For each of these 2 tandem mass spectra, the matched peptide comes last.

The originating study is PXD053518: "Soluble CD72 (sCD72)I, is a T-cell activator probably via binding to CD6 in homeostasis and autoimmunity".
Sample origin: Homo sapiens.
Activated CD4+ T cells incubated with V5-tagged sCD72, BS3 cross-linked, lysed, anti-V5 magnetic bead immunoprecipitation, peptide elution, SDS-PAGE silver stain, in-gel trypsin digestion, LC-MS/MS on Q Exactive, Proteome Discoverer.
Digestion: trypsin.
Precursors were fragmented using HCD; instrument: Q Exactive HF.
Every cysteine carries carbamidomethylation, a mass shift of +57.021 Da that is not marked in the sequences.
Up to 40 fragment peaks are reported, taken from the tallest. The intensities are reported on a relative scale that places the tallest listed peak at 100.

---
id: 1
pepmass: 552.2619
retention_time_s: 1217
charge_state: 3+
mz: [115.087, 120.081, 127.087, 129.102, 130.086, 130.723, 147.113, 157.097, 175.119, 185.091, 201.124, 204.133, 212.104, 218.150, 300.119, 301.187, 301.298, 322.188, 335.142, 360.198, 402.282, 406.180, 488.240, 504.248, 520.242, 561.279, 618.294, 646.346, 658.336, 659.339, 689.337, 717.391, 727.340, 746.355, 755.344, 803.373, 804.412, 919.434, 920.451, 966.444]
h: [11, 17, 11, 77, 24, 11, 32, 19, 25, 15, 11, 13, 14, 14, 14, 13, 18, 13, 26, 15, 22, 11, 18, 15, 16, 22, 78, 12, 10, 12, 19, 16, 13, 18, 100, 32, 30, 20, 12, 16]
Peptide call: [+42.0106]-AERGGAGGGPGGAGGGSGQR (confidence 90%)
Identified fragments: 175.119 [y1], 212.104 [GGP internal], 360.198 [y3], 504.248 [y5], 561.279 [y6], 618.294 [y7], 689.337 [y8], 746.355 [y9], 755.344 [b9], 803.373 [y10], 966.444 [b12]

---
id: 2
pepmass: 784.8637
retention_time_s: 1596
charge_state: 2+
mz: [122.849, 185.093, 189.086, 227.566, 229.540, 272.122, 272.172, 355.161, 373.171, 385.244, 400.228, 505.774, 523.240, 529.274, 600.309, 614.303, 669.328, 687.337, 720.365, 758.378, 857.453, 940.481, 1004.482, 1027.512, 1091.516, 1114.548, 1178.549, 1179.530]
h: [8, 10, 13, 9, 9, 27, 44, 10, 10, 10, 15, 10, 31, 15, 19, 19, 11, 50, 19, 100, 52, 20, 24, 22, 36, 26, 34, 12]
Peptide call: TSTTSSM[+15.9949]VASAEQPR (confidence 99%)
Identified fragments: 189.086 [b2], 272.122 [b3-H2O], 272.172 [y2], 355.161 [EQP internal], 373.171 [b4-H2O], 400.228 [y3], 529.274 [y4], 600.309 [y5], 669.328 [y6-H2O], 687.337 [y6], 758.378 [y7], 857.453 [y8], 940.481 [y9-CH4SO], 1004.482 [y9], 1027.512 [y10-CH4SO], 1091.516 [y10], 1114.548 [y11-CH4SO], 1178.549 [y11]